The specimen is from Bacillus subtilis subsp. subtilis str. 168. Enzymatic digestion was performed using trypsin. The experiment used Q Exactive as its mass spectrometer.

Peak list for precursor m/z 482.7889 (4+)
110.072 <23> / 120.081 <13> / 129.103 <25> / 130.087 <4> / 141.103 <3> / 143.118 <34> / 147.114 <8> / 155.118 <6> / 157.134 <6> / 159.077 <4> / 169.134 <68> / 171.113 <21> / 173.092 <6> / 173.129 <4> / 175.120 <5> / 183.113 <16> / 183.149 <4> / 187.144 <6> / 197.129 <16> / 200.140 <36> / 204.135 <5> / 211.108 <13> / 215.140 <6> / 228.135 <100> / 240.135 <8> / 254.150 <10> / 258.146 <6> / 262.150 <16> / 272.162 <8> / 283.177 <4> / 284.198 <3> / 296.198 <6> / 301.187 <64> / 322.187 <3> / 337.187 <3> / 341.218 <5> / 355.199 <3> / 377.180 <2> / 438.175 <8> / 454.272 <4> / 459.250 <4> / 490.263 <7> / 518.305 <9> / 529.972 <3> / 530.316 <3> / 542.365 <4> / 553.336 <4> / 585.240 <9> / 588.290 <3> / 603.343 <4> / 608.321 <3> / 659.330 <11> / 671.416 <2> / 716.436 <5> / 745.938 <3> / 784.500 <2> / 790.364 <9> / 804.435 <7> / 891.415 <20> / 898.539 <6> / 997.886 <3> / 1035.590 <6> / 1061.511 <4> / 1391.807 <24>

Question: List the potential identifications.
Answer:
1. INIPVGTVVHNIELKPGK: 0.99

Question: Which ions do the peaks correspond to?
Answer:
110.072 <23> imm H / 120.081 <13> n/a / 129.103 <25> y1-H2O / 130.087 <4> y1-NH3 / 141.103 <3> n/a / 143.118 <34> n/a / 147.114 <8> y1 / 155.118 <6> n/a / 157.134 <6> n/a / 159.077 <4> internal-GT / 169.134 <68> internal-PV-CO / 171.113 <21> n/a / 173.092 <6> n/a / 173.129 <4> n/a / 175.120 <5> n/a / 183.113 <16> n/a / 183.149 <4> n/a / 187.144 <6> n/a / 197.129 <16> internal-PV / 200.140 <36> a2 / 204.135 <5> y2 / 211.108 <13> b2-NH3 / 215.140 <6> n/a / 228.135 <100> b2 / 240.135 <8> internal-VGT-H2O / 254.150 <10> internal-PVG / 258.146 <6> internal-VGT / 262.150 <16> n/a / 272.162 <8> n/a / 283.177 <4> y3-H2O / 284.198 <3> n/a / 296.198 <6> n/a / 301.187 <64> y3 / 322.187 <3> n/a / 337.187 <3> n/a / 341.218 <5> b3 / 355.199 <3> internal-PVGT / 377.180 <2> n/a / 438.175 <8> n/a / 454.272 <4> n/a / 459.250 <4> n/a / 490.263 <7> n/a / 518.305 <9> y9++ / 529.972 <3> y15+++ / 530.316 <3> n/a / 542.365 <4> y5 / 553.336 <4> internal-PVGTVV / 585.240 <9> n/a / 588.290 <3> n/a / 603.343 <4> n/a / 608.321 <3> n/a / 659.330 <11> n/a / 671.416 <2> y6 / 716.436 <5> n/a / 745.938 <3> y14++ / 784.500 <2> y7 / 790.364 <9> n/a / 804.435 <7> n/a / 891.415 <20> n/a / 898.539 <6> y8 / 997.886 <3> n/a / 1035.590 <6> y9 / 1061.511 <4> n/a / 1391.807 <24> y13

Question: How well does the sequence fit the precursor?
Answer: The calculated m/z equals 482.7886; accordingly, the error equals +0.5 ppm.